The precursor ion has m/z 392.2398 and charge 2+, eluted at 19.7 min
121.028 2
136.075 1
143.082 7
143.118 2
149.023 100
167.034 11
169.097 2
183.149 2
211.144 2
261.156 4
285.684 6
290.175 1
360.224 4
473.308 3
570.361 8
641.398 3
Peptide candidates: {"AAAPLVGGK": "99%"}
Mods: none; Mass error: +0.0 ppm; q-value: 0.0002; Taxon: Candidatus Thiodictyon; Measured neutral mass: 782.465 Da
Explained peaks:
121.028 2 unassigned
136.075 1 unassigned
143.082 7 b2
143.118 2 unassigned
149.023 100 unassigned
167.034 11 unassigned
169.097 2 unassigned
183.149 2 unassigned
211.144 2 unassigned
261.156 4 y3
285.684 6 y6++
290.175 1 unassigned
360.224 4 y4
473.308 3 y5
570.361 8 y6
641.398 3 y7

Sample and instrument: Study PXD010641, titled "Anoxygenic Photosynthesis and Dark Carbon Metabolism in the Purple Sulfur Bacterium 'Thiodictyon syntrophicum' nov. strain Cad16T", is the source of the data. The analysed material came from Candidatus Thiodictyon syntrophicum str. Cad16. Experimental condition: strain: Cad16T; genome: GCA_002813775.1; material: cells from in situ dialysis bag culture; medium: autotrophic Pfennig's medium II; setting: Lake Cadagno chemocline, in situ. Protease: trypsin. Spectra were recorded on Q Exactive using HCD fragmentation.